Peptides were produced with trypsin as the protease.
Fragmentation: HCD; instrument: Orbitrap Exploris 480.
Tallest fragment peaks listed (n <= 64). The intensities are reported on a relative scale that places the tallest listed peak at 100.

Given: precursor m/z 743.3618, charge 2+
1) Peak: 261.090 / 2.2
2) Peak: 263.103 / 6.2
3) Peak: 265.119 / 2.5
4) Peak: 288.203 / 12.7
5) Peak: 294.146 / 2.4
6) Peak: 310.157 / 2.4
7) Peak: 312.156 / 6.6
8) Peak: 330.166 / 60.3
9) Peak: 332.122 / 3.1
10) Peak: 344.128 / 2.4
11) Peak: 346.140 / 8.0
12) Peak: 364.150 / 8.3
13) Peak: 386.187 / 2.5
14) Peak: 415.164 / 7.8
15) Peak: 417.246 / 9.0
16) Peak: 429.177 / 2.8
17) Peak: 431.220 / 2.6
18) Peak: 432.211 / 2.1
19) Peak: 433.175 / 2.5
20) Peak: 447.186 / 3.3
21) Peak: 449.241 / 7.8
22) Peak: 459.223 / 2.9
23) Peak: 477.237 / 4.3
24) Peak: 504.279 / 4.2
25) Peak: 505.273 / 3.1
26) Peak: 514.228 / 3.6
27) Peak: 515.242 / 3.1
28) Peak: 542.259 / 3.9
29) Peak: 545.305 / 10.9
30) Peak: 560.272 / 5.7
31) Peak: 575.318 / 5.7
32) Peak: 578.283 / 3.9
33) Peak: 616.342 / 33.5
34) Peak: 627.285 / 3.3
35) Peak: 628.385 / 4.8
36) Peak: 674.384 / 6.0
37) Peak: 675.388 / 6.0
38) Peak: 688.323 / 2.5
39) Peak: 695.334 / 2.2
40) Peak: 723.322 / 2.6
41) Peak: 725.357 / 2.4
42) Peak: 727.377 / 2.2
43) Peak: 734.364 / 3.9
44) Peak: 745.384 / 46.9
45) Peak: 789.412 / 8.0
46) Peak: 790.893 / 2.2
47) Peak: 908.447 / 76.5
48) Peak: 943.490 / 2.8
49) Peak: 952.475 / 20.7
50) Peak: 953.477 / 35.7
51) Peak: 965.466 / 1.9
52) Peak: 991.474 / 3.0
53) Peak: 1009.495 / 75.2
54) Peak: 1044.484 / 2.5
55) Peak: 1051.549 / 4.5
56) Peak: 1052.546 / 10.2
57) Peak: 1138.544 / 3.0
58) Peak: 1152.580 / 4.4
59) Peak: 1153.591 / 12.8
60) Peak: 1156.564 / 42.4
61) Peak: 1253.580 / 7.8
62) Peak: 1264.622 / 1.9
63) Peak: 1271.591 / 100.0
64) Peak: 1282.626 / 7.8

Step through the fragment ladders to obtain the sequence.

The neutral mass is 1484.709 Da for the 2+ precursor at m/z 743.3618.

With water plus a proton (19.018) as the starting point, the y ladder from the C-terminus reads:
y2 288.203: +269.185 = maybe L/I + R; order not shown
y3 417.246: +129.043 = E
y4 545.305: +128.059 = Q
y5 616.342: +71.037 = A
y6 745.384: +129.042 = E
y7 908.447: +163.063 = Y
y8 1009.495: +101.048 = T
y9 1156.564: +147.069 = F
y10 1271.591: +115.027 = D
Gap from the last y ion to MH+: 214.13 = maybe L/I + T; order not shown

b ions in order from the N-terminus, measured from a proton (1.007):
b(n) 330.166: +329.159 = a gap that this step does not resolve
b(n) 477.237: +147.071 = F
b(n) 578.283: +101.046 = T

These singly charged ions give only part of the sequence: <214.13>DFTYEAQE<269.185>.

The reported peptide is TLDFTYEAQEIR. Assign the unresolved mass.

Gap 214.13 -> TL (214.132)
Gap 269.185 -> IR (269.185)
The peptide's calculated mass is 1484.715 Da.

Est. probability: 99%
Matched peaks: 288.203: y2, 417.246: y3, 545.305: y4, 616.342: y5, 745.384: y6, 908.447: y7, 1009.495: y8, 1156.564: y9, 1271.591: y10, 330.166: b3, 477.237: b4, 578.283: b5, 727.377: y6-H2O, 1138.544: y9-H2O, 1253.580: y10-H2O, 312.156: b3-H2O, 459.223: b4-H2O, 560.272: b5-H2O, 449.241: a4, 734.364: parent-H2O++, 263.103: DF internal, 265.119: TY internal, 346.140: DFT-H2O internal, 364.150: DFT internal
Likely co-fragmented peptide: AMETVYDVASLER, charge 2, m/z 742.36; its peaks: 433.175: b4, 504.279: y4, 575.318: y5, 674.384: y6, 789.412: y7, 952.475: y8, 1051.549: y9